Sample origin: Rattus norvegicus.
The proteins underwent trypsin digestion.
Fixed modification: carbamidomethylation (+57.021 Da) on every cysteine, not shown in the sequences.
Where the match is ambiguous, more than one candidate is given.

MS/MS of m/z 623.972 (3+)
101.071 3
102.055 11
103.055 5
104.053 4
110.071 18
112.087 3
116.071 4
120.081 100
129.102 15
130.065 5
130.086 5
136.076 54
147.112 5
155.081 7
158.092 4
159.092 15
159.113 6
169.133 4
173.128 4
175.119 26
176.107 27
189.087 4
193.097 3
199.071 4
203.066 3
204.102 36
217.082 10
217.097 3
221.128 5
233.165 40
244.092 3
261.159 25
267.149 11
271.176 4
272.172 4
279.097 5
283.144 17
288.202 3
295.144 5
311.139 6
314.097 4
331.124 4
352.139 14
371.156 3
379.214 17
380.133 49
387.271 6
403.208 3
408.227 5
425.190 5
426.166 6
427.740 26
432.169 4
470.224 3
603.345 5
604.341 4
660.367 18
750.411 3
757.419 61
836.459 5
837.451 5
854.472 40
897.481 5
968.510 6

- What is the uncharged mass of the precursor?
  It is 1868.894 Da, since (m/z − 1.00728) × 3 gives that value.

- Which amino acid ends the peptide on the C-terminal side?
  That is arginine (R).

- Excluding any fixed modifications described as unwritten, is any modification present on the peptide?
  No reportable modification.

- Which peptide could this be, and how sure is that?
  IFFYDSENPPGSEVLR [0.99]

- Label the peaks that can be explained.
  102.055 → E immonium
112.087 → R-NH3 immonium
120.081 → F immonium
136.076 → Y immonium
155.081 → internal PG
158.092 → y(1)-NH3+
175.119 → y(1)+
189.087 → internal SE-CO
199.071 → internal SE-H2O
203.066 → internal DS
217.082 → internal SE
233.165 → a(2)+
244.092 → internal EN
261.159 → b(2)+
267.149 → internal FF-CO
271.176 → y(2)-NH3+
279.097 → internal YD
283.144 → internal FY-CO
288.202 → y(2)+
295.144 → internal FF
311.139 → internal FY
331.124 → internal SEN
371.156 → internal PGSE
379.214 → y(7)++
387.271 → y(3)+
408.227 → b(3)+
426.166 → internal FYD
427.740 → y(8)++
470.224 → internal PGSEV
603.345 → y(5)+
660.367 → y(6)+
757.419 → y(7)+
836.459 → y(8)-H2O+
837.451 → y(8)-NH3+
854.472 → y(8)+
968.510 → y(9)+